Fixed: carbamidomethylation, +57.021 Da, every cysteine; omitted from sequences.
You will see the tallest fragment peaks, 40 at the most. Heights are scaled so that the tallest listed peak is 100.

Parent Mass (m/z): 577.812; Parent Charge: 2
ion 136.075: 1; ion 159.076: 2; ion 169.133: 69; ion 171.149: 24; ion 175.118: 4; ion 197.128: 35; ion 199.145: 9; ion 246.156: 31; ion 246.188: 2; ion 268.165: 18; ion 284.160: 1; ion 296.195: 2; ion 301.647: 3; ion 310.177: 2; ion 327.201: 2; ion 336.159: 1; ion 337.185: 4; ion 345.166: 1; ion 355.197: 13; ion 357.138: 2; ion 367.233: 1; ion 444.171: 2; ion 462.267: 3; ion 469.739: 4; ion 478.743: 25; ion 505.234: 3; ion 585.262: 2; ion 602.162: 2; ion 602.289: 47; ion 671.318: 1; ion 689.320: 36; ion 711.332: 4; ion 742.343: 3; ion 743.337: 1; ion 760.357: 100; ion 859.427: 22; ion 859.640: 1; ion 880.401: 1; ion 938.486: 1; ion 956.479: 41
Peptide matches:
1) VVPVASPSGDAR [99%]
PTMs: none
Chemical formula: C49H83N15O17
Calculated monoisotopic mass: 1153.6091 Da
Backbone bonds with an ion: 8 of 11
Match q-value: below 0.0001
Termini: one end was not made by the enzyme
Explained peaks: 159.076 internal AS, 169.133 internal VP-28, 171.149 a2, 175.118 y1, 197.128 internal VP, 199.145 b2, 246.156 y2, 268.165 internal PVA, 296.195 b3, 301.647 y6^2, 336.159 y7-18^2, 345.166 y7^2, 355.197 internal PVAS, 357.138 internal PSGD, 367.233 internal VPVA, 469.739 y10-18^2, 478.743 y10^2, 505.234 y5, 585.262 y6-17, 602.289 y6, 671.318 y7-18, 689.320 y7, 742.343 y8-18, 743.337 y8-17, 760.357 y8, 859.427 y9, 956.479 y10

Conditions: Origin (species): Homo sapiens. Recorded for this sample: material: L-PRF conditioned medium; extract: conditioned medium, 3 kDa ultrafiltration. Digested with trypsin. The measurements used LTQ Orbitrap Elite as the mass spectrometer and HCD for fragmentation.